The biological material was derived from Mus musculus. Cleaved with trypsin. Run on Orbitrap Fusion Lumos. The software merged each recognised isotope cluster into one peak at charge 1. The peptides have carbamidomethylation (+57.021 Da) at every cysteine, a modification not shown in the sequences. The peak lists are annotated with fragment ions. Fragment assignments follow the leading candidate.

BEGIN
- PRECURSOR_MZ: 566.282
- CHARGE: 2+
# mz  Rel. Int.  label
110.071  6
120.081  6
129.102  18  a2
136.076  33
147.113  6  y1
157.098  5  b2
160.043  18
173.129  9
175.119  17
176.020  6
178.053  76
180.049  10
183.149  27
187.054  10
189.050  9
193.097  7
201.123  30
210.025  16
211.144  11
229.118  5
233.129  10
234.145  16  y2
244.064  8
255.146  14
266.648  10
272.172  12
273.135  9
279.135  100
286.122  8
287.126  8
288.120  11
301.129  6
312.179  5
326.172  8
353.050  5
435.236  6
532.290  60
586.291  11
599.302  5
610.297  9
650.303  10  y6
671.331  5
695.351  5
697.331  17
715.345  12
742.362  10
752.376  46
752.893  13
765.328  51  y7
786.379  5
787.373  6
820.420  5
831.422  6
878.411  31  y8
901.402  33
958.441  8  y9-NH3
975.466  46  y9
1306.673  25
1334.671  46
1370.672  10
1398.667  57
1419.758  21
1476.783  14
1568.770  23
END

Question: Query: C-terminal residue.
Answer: Lysine, symbol K.

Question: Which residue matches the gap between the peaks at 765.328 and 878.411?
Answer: A difference of 113.083 is observed; it matches leucine or isoleucine (L/I), residue mass 113.084.

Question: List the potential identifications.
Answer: GVPLDATEDSK (firm, 99%)

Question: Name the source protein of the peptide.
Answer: U2 snRNP-associated SURP motif-containing protein (U2surp, Q6NV83), residues 738 to 748.

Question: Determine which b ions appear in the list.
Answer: b2.

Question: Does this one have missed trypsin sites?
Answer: Count: 0.

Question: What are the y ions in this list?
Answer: y1, y2, y6, y7, y8 and y9.